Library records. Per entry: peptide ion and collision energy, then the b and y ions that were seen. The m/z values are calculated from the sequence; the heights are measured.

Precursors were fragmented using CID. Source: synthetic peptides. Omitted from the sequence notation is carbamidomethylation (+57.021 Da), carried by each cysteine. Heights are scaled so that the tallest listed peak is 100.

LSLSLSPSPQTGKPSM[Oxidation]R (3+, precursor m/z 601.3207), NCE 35
175.119;1% "y1"
201.123;2% "b2"
205.097;1% "y3++"
314.207;1% "b3"
317.671;1% "y5++"
322.154;1% "y2"
346.181;1% "y6++"
396.705;1% "y7++"
401.239;5% "b4"
409.186;1% "y3"
460.735;1% "y8++"
506.239;3% "y4"
509.261;21% "y9++"
514.324;8% "b5"
552.777;4% "y10++"
601.303;1% "y11++"
601.356;1% "b6"
634.334;1% "y5"
644.819;100% "y12++"
691.356;2% "y6"
697.388;1% "b14++"
698.408;1% "b7"
701.361;31% "y13++"
744.877;27% "y14++"
785.440;1% "b8"
792.403;4% "y7"
814.422;1% "b16++"
844.935;5% "y16++"
882.493;1% "b9"
920.462;1% "y8"
1010.552;1% "b10"
1017.515;1% "y9"
1104.547;1% "y10"
1111.599;1% "b11"
1201.599;1% "y11"

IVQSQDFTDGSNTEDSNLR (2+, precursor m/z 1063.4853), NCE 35
341.218;8% "b3"
402.246;5% "y3"
428.250;4% "b4"
489.278;30% "y4"
518.239;1% "y9++"
546.749;1% "y10++"
556.309;10% "b5"
604.263;45% "y11++"
604.305;45% "y5"
654.787;4% "y12++"
671.336;19% "b6"
733.348;34% "y6"
818.404;18% "b7"
834.395;36% "y7"
849.864;2% "y15++"
893.380;13% "y16++"
919.452;15% "b8"
948.438;96% "y8"
957.409;52% "y17++"
1006.943;6% "y18++"
1034.479;48% "b9"
1035.470;43% "y9"
1091.500;8% "b10"
1092.492;100% "y10"
1178.532;18% "b11"
1207.519;70% "y11"
1292.575;14% "b12"
1308.566;80% "y12"
1393.623;11% "b13"
1455.635;45% "y13"
1522.666;14% "b14"
1570.662;49% "y14"
1637.693;12% "b15"
1698.720;8% "y15"
1724.725;3% "b16"
1785.752;23% "y16"
1838.767;4% "b17"
1913.811;1% "y17"
1951.852;8% "b18"

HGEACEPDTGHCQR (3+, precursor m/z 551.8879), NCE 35
162.569;1% "b3++"
175.119;3% "y1"
195.088;13% "b2"
198.087;1% "b4++"
232.108;1% "y3++"
278.103;3% "b5++"
300.637;42% "y4++"
303.178;7% "y2"
324.130;8% "b3"
329.148;11% "y5++"
342.624;2% "b6++"
379.672;87% "y6++"
395.167;12% "b4"
437.185;2% "y7++"
448.664;1% "b8++"
463.208;50% "y3"
485.712;95% "y8++"
499.188;5% "b9++"
527.698;3% "b10++"
555.198;4% "b5"
596.228;9% "b11++"
600.267;23% "y4"
630.248;6% "y10++"
657.289;40% "y5"
665.767;38% "y11++"
676.243;3% "b12++"
684.241;100% "b6"
730.288;22% "y12++"
740.272;9% "b13++"
758.799;76% "y13++"
781.293;1% "b7"
873.363;8% "y7"
896.320;47% "b8"
970.416;33% "y8"
997.368;4% "b9"
1054.389;8% "b10"
1099.458;3% "y9"
1191.448;1% "b11"
1259.489;1% "y10"

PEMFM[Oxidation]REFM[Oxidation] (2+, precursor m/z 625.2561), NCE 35
227.103;55% "b2"
313.122;24% "y2"
358.143;28% "b3"
373.154;1% "y5++"
404.678;4% "b6++"
442.164;1% "y3"
446.688;5% "y6++"
469.199;19% "b7++"
505.212;16% "b4"
512.208;8% "y7++"
542.733;58% "b8++"
576.730;3% "y8++"
598.265;34% "y4"
652.247;7% "b5"
745.301;36% "y5"
808.348;10% "b6"
892.369;59% "y6"
937.391;32% "b7"
1023.410;100% "y7"
1084.459;45% "b8"
1152.452;15% "y8"

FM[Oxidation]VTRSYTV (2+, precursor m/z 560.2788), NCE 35
219.134;24% "y2"
295.111;28% "b2"
313.169;1% "y5++"
326.168;1% "b5++"
363.693;1% "y6++"
369.684;1% "b6++"
382.197;2% "y3"
394.180;14% "b3"
413.227;1% "y7++"
451.215;17% "b7++"
469.229;2% "y4"
486.745;3% "y8++"
495.227;4% "b4"
501.739;100% "b8++"
625.330;7% "y5"
651.328;11% "b5"
726.378;32% "y6"
738.360;7% "b6"
825.446;79% "y7"
901.424;58% "b7"
972.482;2% "y8"
1002.471;11% "b8"